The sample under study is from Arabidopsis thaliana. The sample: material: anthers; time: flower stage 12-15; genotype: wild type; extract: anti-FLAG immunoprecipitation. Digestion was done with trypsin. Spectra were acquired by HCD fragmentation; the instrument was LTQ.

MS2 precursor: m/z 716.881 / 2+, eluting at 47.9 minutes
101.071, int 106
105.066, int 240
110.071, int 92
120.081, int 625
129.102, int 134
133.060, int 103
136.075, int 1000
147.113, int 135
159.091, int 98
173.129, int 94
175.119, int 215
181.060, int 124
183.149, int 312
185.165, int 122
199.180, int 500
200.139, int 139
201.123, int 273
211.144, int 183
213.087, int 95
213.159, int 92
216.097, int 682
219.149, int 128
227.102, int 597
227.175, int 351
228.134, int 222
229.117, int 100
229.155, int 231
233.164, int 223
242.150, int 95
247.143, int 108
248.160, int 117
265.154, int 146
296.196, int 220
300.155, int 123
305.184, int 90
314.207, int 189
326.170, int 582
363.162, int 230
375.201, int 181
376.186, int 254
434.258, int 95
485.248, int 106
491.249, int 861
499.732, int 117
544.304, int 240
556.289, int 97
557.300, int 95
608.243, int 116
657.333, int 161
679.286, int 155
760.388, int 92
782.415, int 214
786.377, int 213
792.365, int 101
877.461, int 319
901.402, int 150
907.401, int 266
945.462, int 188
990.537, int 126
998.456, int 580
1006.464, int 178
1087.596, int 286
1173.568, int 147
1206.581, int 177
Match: LLSLVDLASDDSGK
ID confidence: very high, 99%
Modified residues: none
Elemental formula: C61H105N15O24
Calculated monoisotopic mass: 1431.7457 Da
Intensity explained: 17%
Bonds covered: 8 of 13
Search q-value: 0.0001
Marked peaks: 129.102: y1-H2O; 147.113: y1; 199.180: a2; 227.175: b2; 296.196: b3-H2O; 314.207: b3; 608.243: y6; 679.286: y7; 792.365: y8; 907.401: y9; 1006.464: y10; 1206.581: y12
Likely also present: SQFVQVFNNSPDETAYFR (3+), giving 175.119: y1; 216.097: b2; 363.162: b3; 485.248: y3; 556.289: y4; 657.333: y5; 786.377: y6; 901.402: y7; 998.456: y8